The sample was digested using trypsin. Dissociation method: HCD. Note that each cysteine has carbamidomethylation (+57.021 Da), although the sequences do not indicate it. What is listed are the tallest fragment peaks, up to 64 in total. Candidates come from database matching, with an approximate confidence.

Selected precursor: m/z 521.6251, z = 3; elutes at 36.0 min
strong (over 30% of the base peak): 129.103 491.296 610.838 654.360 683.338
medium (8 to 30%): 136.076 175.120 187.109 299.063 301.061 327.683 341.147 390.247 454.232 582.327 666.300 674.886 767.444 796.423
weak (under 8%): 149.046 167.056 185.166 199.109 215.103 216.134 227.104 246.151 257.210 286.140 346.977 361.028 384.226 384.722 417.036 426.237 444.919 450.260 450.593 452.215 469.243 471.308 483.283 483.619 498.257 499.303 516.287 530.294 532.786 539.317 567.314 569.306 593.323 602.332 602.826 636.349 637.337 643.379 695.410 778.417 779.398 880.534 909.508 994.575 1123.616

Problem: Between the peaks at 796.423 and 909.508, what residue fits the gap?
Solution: Subtraction gives 113.085, which matches the residue mass of leucine or isoleucine (L/I) (113.084).

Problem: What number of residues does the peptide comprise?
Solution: Length: 13 residues.

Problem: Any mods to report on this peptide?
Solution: No, there is none to report.

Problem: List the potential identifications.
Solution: DVKPENLLYTSKR [confident, 99%]

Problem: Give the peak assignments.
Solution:
  136.076 immonium Y
  175.120 y1
  187.109 a2
  199.109 internal-PE-CO
  215.103 b2
  216.134 internal-SK
  227.104 internal-PE
  246.151 y4++
  327.683 y5++
  341.147 internal-PEN
  384.226 y6++
  390.247 y3
  450.260 y11+++
  450.593 y11+++ iso1
  454.232 internal-PENL
  469.243 internal-KPEN
  483.283 y12+++
  483.619 y12+++ iso1
  491.296 y4
  567.314 internal-PENLL
  610.838 y10++
  636.349 y5-H2O
  637.337 y5-NH3
  654.360 y5
  674.886 y11++
  683.338 b6
  767.444 y6
  778.417 b7-H2O
  779.398 b7-NH3
  796.423 b7
  880.534 y7
  909.508 b8
  994.575 y8
  1123.616 y9